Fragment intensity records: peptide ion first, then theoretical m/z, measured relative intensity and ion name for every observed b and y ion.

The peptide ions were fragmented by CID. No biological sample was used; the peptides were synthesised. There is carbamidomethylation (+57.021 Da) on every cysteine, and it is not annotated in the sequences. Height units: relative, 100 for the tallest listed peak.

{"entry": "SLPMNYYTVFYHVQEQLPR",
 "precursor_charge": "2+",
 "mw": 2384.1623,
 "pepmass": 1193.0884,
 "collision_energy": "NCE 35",
 "mass_to_charge": [385.26, 429.22, 513.31, 543.26, 642.36, 658.84, 706.32, 708.38, 758.85, 758.90, 770.42, 808.38, 840.43, 869.39, 869.48, 872.41, 921.96, 970.43, 978.98, 1006.54, 1044.50, 1057.51, 1069.50, 1093.03, 1106.03, 1149.57, 1169.61, 1216.57, 1316.67, 1379.63, 1415.74, 1516.69, 1516.79, 1615.76, 1679.85, 1743.82, 1842.92, 1872.86, 1956.96],
 "int": [1, 1, 5, 1, 5, 1, 2, 1, 1, 1, 17, 1, 2, 17, 17, 1, 5, 2, 6, 33, 1, 1, 1, 100, 1, 3, 28, 1, 52, 1, 16, 23, 23, 7, 13, 2, 3, 3, 1],
 "label": ["y3", "b4", "y4", "b5", "y5", "y10++", "b6", "y11++", "b12++", "y12++", "y6", "b13++", "y13++", "b7", "y7", "b14++", "y14++", "b8", "y15++", "y8", "y16++", "b17++", "b9", "y17++", "b18++", "y18++", "y9", "b10", "y10", "b11", "y11", "b12", "y12", "b13", "y13", "b14", "y14", "b15", "y15"]}

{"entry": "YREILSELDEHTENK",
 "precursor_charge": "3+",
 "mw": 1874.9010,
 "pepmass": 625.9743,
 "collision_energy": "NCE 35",
 "mass_to_charge": [195.60, 225.11, 246.13, 261.16, 314.66, 320.17, 338.19, 379.18, 390.20, 436.69, 446.23, 449.21, 491.25, 493.23, 502.77, 557.75, 562.30, 628.30, 675.38, 693.34, 714.35, 743.86, 757.35, 762.41, 808.38, 856.93, 872.37, 891.46, 985.46, 1004.54, 1114.50, 1119.57, 1201.53, 1248.61],
 "int": [4, 3, 4, 19, 25, 6, 4, 16, 10, 14, 12, 10, 30, 22, 24, 14, 49, 1, 36, 29, 19, 43, 27, 36, 100, 27, 43, 64, 9, 18, 1, 34, 1, 12],
 "label": ["y3++", "b3++", "y4++", "y2", "y5++", "b2", "b5++", "y6++", "y3", "y7++", "b7++", "b3", "y4", "y8++", "b8++", "y9++", "b4", "y5", "b5", "b11++", "y12++", "b12++", "y6", "b6", "b13++", "y14++", "y7", "b7", "y8", "b8", "y9", "b9", "y10", "b10"]}

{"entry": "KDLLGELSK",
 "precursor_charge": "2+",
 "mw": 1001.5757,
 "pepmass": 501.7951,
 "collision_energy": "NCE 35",
 "mass_to_charge": [147.11, 234.14, 235.65, 244.13, 264.16, 267.15, 347.23, 357.21, 385.23, 437.75, 470.30, 476.27, 527.32, 533.29, 646.38, 656.36, 759.46, 769.45, 856.48, 874.49],
 "int": [2, 11, 2, 74, 1, 1, 26, 11, 1, 2, 20, 6, 2, 37, 22, 18, 69, 11, 20, 100],
 "label": ["y1", "y2", "b4++", "b2", "b5++", "y5++", "y3", "b3", "b7++", "y8++", "b4", "y4", "b5", "y5", "y6", "b6", "y7", "b7", "b8", "y8"]}

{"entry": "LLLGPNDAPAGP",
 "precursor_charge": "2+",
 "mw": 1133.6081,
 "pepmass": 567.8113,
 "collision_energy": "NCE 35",
 "mass_to_charge": [173.09, 227.18, 244.13, 340.26, 341.18, 397.28, 412.22, 494.33, 527.25, 608.38, 641.29, 723.40, 738.34, 794.44, 795.36, 891.49, 908.45, 962.53, 1019.55, 1021.53],
 "int": [12, 14, 2, 25, 77, 7, 48, 5, 9, 11, 2, 55, 10, 100, 96, 4, 5, 47, 42, 1],
 "label": ["y2", "b2", "y3", "b3", "y4", "b4", "y5", "b5", "y6", "b6", "y7", "b7", "y8", "b8", "y9", "b9", "y10", "b10", "b11", "y11"]}

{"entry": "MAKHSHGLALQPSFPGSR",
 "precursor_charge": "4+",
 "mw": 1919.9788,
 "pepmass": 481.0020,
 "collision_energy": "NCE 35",
 "mass_to_charge": [160.09, 166.09, 175.12, 203.08, 208.62, 231.45, 250.46, 262.15, 278.14, 282.15, 288.15, 311.83, 319.17, 331.18, 346.67, 349.52, 374.19, 375.18, 392.21, 416.23, 424.56, 431.72, 438.22, 453.57, 456.25, 467.24, 468.24, 494.76, 502.59, 523.78, 530.28, 534.95, 553.95, 555.27, 563.29, 573.64, 586.82, 587.81, 615.34, 636.34, 650.33, 679.85, 683.86, 692.33, 727.38, 747.38, 749.35, 753.39, 795.91, 830.42, 862.44, 875.44, 895.48, 988.52, 1046.56, 1174.61],
 "int": [1, 1, 3, 1, 25, 1, 1, 1, 1, 9, 1, 1, 8, 1, 6, 4, 65, 8, 100, 83, 10, 5, 2, 59, 2, 16, 8, 1, 5, 41, 2, 2, 2, 1, 28, 3, 1, 72, 5, 3, 4, 14, 1, 1, 1, 32, 3, 30, 1, 1, 1, 1, 1, 1, 1, 1],
 "label": ["y3++", "b3++", "y1", "b2", "y4++", "b6+++", "b7+++", "y2", "b5++", "y5++", "b8+++", "b9+++", "y3", "b3", "b6++", "b10+++", "y7++", "b7++", "b11+++", "y4", "b12+++", "b8++", "y8++", "b13+++", "y13+++", "b9++", "b4", "y9++", "b14+++", "b10++", "y10++", "b15+++", "b16+++", "b5", "y5", "y16+++", "y11++", "b11++", "y12++", "b12++", "y6", "b13++", "y13++", "b6", "y14++", "y7", "b7", "b14++", "y15++", "b16++", "b8", "y8", "y17++", "y9", "b10", "b11"]}

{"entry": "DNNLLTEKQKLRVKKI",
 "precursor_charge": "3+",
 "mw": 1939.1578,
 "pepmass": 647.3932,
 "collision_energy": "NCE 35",
 "mass_to_charge": [230.08, 244.18, 260.20, 322.23, 344.12, 378.78, 388.29, 442.82, 457.20, 487.36, 506.85, 528.77, 570.29, 570.90, 592.82, 635.42, 643.46, 671.34, 685.95, 727.41, 742.49, 756.55, 776.94, 799.03, 800.38, 840.99, 856.05, 884.64, 905.04, 913.07, 928.47, 1012.70, 1056.53, 1140.79, 1184.63, 1297.71],
 "int": [9, 1, 7, 1, 10, 1, 1, 2, 9, 2, 4, 1, 5, 32, 2, 44, 1, 1, 43, 1, 100, 3, 4, 35, 13, 42, 40, 2, 12, 1, 1, 2, 1, 1, 1, 1],
 "label": ["b2", "y4++", "y2", "y5++", "b3", "y6++", "y3", "y7++", "b4", "y4", "y8++", "b9++", "b5", "y9++", "b10++", "y10++", "y5", "b6", "y11++", "b12++", "y12++", "y6", "b13++", "y13++", "b7", "b14++", "y14++", "y7", "b15++", "y15++", "b8", "y8", "b9", "y9", "b10", "b11"]}

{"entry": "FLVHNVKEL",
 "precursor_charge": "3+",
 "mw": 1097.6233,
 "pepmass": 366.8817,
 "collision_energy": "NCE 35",
 "mass_to_charge": [132.10, 195.12, 249.15, 261.14, 261.16, 301.68, 306.17, 355.70, 360.23, 370.21, 389.24, 419.74, 419.75, 476.28, 484.27, 488.31, 497.29, 602.35, 611.33, 710.40, 739.41, 838.48, 838.49],
 "int": [1, 1, 3, 11, 11, 2, 1, 2, 1, 3, 2, 100, 100, 37, 2, 1, 1, 5, 1, 1, 1, 1, 1],
 "label": ["y1", "y3++", "b4++", "y2", "b2", "y5++", "b5++", "b6++", "b3", "y6++", "y3", "y7++", "b7++", "y8++", "b8++", "y4", "b4", "y5", "b5", "b6", "y6", "y7", "b7"]}

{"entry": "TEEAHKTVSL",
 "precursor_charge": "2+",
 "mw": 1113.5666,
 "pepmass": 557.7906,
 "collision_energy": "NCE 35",
 "mass_to_charge": [219.13, 231.10, 274.18, 318.20, 342.71, 348.67, 360.14, 378.22, 399.19, 419.25, 431.18, 442.75, 448.73, 492.24, 507.27, 547.34, 568.24, 684.40, 696.33, 755.44, 797.38, 884.48, 896.45, 983.48, 1013.53],
 "int": [42, 66, 1, 5, 13, 1, 21, 5, 10, 7, 20, 75, 77, 100, 26, 58, 18, 88, 20, 54, 19, 51, 74, 3, 1],
 "label": ["y2", "b2", "y5++", "y3", "y6++", "b6++", "b3", "y7++", "b7++", "y4", "b4", "y8++", "b8++", "b9++", "y9++", "y5", "b5", "y6", "b6", "y7", "b7", "y8", "b8", "b9", "y9"]}

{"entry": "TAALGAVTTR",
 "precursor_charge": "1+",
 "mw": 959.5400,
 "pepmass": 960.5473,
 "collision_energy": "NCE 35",
 "mass_to_charge": [276.17, 357.21, 377.21, 414.23, 476.28, 485.27, 547.32, 584.34, 604.34, 685.39, 717.43, 786.44, 788.46, 859.50],
 "int": [12, 11, 40, 22, 29, 100, 33, 88, 71, 27, 67, 13, 67, 78],
 "label": ["y2", "b4", "y3", "b5", "y4", "b6", "y5", "b7", "y6", "b8", "y7", "b9", "y8", "y9"]}

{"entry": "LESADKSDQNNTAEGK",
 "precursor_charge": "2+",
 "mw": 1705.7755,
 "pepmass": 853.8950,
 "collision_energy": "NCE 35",
 "mass_to_charge": [243.13, 330.17, 333.18, 401.20, 404.21, 505.26, 516.23, 532.24, 544.75, 596.28, 619.30, 644.33, 689.32, 731.36, 732.83, 733.35, 752.33, 780.84, 797.35, 846.38, 861.41, 974.44, 976.43, 1063.47, 1088.49, 1191.56, 1202.53, 1303.58, 1306.59, 1374.61, 1377.62, 1464.66, 1503.66, 1560.68],
 "int": [4, 4, 15, 7, 16, 8, 23, 2, 3, 14, 16, 13, 23, 15, 100, 100, 6, 3, 8, 32, 12, 11, 27, 91, 10, 33, 11, 11, 21, 15, 3, 5, 32, 5],
 "label": ["b2", "b3", "y3", "b4", "y4", "y5", "b5", "y10++", "b10++", "y11++", "y6", "b6", "y13++", "b7", "y14++", "y7", "b14++", "b15++", "y15++", "b8", "y8", "b9", "y9", "y10", "b10", "y11", "b11", "b12", "y12", "b13", "y13", "y14", "b14", "b15"]}